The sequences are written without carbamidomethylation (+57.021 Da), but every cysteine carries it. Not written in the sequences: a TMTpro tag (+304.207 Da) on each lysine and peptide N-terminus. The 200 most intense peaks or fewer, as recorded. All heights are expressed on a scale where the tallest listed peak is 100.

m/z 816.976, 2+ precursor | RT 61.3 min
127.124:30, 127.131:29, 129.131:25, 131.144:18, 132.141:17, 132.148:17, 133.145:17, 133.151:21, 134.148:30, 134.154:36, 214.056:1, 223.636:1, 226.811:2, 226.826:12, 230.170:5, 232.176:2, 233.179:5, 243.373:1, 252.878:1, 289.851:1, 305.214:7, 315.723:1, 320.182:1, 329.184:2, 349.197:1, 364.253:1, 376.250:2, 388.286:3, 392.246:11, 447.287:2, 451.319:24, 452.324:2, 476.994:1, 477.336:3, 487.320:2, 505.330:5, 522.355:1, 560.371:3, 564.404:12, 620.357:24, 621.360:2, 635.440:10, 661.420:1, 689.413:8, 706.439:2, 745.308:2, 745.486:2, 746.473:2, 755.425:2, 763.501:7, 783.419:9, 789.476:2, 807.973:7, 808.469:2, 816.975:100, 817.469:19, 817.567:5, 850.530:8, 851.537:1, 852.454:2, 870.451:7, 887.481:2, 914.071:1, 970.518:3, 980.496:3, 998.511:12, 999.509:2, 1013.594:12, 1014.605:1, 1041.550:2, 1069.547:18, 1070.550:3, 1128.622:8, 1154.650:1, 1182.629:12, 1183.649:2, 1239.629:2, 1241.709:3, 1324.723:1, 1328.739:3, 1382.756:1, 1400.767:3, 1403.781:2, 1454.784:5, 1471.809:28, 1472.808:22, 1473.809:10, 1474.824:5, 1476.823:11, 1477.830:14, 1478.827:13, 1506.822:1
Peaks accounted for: 451.319 y1 +K, 564.404 y2 +L, 635.440 y3 +A, 763.501 y4 +Q, 850.530 y5 +S, 1013.594 y6 +Y, 1128.622 y7 +D, 1241.709 y8 +I, 392.246 b1 +S, 505.330 b2 +I, 620.357 b3 +D, 783.419 b4 +Y, 870.451 b5 +S, 998.511 b6 +Q, 1069.547 b7 +A, 1182.629 b8 +L, 745.486 y4-18, 746.473 y4-17, 487.320 b2-18, 980.496 b6-18, 364.253 a1, 477.336 a2, 755.425 a4, 970.518 a6, 1041.550 a7, 807.973 p-18(2+), 816.975 p(2+), 305.214 whole tag, 127.124 reporter, 127.131 reporter, 129.131 reporter, 131.144 reporter, 132.141 reporter, 132.148 reporter, 133.145 reporter, 133.151 reporter, 134.148 reporter, 134.154 reporter, 452.324 y1 13C, 621.360 b3 13C, 808.469 p-18(2+) 13C, 851.537 y5 13C, 999.509 b6 13C, 1014.605 y6 13C, 1070.550 b7 13C
Leading candidate: SIDYSQALK
Match confidence: 0.99
Other possibilities: none
Monoisotopic mass: 1631.9380 Da; Share of listed intensity explained: 72%; Bond coverage: 8 of 8; From protein: Xanthine dehydrogenase, C-terminal subunit (xdhB, Q6MJY2); Order not shown by the fragments: none

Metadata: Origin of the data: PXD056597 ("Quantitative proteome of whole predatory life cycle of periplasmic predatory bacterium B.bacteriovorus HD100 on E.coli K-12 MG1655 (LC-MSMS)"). Taxon: Bdellovibrio bacteriovorus HD100. Recorded for this sample: strain: HD100 and K-12 MG1655; material: cell pellet; genotype: wild type; medium: Ca/HEPES buffer. The digest was prepared with trypsin. Acquisition was done on Orbitrap Fusion Lumos.